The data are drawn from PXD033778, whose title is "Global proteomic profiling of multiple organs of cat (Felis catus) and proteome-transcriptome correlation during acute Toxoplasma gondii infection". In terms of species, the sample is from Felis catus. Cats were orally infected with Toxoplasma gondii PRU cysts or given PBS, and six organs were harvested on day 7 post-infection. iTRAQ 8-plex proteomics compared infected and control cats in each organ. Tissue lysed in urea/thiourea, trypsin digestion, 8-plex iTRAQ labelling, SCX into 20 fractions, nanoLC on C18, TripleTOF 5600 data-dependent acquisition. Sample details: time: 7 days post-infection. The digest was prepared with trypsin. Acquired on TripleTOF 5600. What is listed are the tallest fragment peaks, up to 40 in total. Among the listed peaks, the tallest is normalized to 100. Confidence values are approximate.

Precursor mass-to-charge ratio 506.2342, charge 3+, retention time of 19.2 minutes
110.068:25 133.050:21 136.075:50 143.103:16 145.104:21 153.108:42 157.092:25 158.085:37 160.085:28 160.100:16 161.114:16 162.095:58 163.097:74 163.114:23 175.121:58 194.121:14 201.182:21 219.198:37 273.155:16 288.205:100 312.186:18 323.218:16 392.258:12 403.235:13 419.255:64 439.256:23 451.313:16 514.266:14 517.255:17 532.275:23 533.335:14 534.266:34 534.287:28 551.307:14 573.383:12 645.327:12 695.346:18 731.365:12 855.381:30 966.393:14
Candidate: [+304.2054]-NDQC[+57.0215]YEDIR - 99%
Modified residues: an iTRAQ 8-plex tag on the N-terminus and carbamidomethylation on C4
Calculated monoisotopic mass: 1515.6931 Da
Precursor error: -8.1 ppm
Backbone bonds with an ion: 8 of 8
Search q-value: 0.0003
Protein: Coronin (CORO1B, A0ABI8A6A9)
Protein positions: 170-178
Residues the ladder does not order: none
Peak annotations:
136.075 → immonium Y
175.121 → y(1)
288.205 → y(2)
403.235 → y(3)
419.255 → b(1)
514.266 → y(4)-H2O
517.255 → b(2)-NH3
532.275 → y(4)
534.287 → b(2)
645.327 → b(3)-NH3
695.346 → y(5)
855.381 → y(6)
966.393 → y(7)-NH3